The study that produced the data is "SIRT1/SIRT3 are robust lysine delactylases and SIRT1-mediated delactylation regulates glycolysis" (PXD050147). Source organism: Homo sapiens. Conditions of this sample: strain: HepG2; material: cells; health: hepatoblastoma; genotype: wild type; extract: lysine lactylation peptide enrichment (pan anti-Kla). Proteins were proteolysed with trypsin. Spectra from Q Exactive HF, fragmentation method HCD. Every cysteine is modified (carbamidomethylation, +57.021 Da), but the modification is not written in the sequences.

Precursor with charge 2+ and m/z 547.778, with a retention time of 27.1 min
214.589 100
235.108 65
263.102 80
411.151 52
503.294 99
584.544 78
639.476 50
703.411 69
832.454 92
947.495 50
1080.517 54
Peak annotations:
235.108  a2
263.102  b2
503.294  y4
703.411  y5
832.454  y6
Matches:
1) FDEK(+72.02)QSLR, probability 0.90
Modifications: lactylation on K4; Molecular formula: C47H75N13O17; Theoretical neutral mass: 1093.5404 Da; Intensity explained: 51%; From protein: Protein HEXIM1 (HEXIM1, O94992); Protein's organism: Homo sapiens; Residues whose order the peaks leave open: F1-D2, Q5-R8